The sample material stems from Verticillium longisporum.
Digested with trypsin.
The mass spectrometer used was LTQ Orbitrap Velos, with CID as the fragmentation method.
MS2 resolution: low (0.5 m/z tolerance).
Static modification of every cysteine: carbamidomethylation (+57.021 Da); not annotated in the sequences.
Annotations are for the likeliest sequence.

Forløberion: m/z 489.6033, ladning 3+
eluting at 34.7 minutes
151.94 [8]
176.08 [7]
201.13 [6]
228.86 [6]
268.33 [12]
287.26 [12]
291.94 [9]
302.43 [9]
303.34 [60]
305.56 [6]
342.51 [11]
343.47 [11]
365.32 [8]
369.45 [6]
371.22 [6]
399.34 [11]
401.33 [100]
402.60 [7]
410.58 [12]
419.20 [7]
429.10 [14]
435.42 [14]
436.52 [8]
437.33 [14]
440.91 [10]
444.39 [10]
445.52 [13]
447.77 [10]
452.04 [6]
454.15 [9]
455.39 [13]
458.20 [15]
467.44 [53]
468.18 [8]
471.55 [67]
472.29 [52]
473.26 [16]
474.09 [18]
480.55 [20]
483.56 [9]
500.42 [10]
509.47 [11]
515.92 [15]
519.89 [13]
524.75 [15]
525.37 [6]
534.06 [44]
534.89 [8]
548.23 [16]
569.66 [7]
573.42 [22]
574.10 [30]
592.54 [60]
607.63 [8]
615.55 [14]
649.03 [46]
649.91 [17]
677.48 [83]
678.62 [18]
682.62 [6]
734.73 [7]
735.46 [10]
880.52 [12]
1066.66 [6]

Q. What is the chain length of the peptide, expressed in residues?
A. Length: 13 residues.

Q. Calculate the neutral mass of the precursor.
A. 1465.788 Da. Working: subtract the proton mass 1.00728 from the m/z, then multiply by 3.

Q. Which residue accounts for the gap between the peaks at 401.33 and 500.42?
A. The separation is 99.09, consistent with valine (V) at residue mass 99.07.

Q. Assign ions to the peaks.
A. 401.33 (y3); 201.13 (y3++); 500.42 (y4); 592.54 (y10++); 649.03 (y11++); 677.48 (y12++); 452.04 (y12+++); 880.52 (b8); 440.91 (b8++); 1066.66 (b10); 534.06 (b10++); 524.75 (b10-H2O++); 573.42 (b11-H2O++); 371.22 (a4); 399.34 (b4 or y7-H2O++)

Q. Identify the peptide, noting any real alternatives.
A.
1. LGLDRPLDSVPER	firm, 99%

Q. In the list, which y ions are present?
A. y3, y4, y10, y11 and y12.

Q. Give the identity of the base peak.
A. The signal at m/z 401.33 corresponds to y3, namely the last 3 residues (PER), charge 1+.

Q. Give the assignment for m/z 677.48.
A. Peak m/z 677.48 -> y12++: the last 12 residues (GLDRPLDSVPER), charge 2+.

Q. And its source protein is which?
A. CN hydrolase domain-containing protein (BN1708_004875, A0A0G4M441), residues 324 to 336 (not unique: other genes encoding it, 3).